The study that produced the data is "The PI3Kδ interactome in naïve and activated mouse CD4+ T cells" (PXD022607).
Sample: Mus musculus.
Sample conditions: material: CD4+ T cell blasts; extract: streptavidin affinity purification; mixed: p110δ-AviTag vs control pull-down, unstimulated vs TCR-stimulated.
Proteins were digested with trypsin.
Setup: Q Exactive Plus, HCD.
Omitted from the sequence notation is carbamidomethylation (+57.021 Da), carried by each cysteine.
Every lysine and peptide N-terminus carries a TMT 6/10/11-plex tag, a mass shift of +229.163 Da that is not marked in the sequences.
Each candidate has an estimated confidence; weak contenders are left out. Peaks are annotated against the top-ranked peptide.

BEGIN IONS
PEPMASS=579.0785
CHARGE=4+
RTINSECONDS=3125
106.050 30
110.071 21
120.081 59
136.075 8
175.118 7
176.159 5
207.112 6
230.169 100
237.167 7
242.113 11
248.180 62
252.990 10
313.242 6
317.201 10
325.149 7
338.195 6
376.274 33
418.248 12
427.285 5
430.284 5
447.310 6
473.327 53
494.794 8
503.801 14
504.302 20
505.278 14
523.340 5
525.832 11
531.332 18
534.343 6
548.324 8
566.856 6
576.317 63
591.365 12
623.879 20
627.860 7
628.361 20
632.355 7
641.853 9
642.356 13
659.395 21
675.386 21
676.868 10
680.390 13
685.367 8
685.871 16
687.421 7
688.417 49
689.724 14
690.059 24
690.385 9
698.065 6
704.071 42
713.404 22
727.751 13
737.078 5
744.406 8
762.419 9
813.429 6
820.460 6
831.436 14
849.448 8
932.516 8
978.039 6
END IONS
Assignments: 376.274 (y1), 447.310 (y2), 534.343 (y3), 591.365 (y4), 688.417 (y5), 523.340 (y6++), 566.856 (y7++), 623.879 (y8++), 659.395 (y9++), 317.201 (b1), 505.278 (b3), 576.317 (b4), 675.386 (b5), 762.419 (b6), 849.448 (b7), 430.284 (y2-NH3), 744.406 (b6-H2O), 831.436 (b7-H2O), 548.324 (a4), 242.113 (int(PGS)), 120.081 (immonium F), 230.169 (whole tag)
Proposed peptides:
* SSTAVSSFANSKPGSAK (99%)
Chemical formula: C92[13C]12H172N23[15N]3O32; Monoisotopic mass: 2312.2945 Da; Share of listed intensity explained: 45%; Bond coverage: 15 of 16; Organism: Mus musculus; Measured neutral mass: 2312.285 Da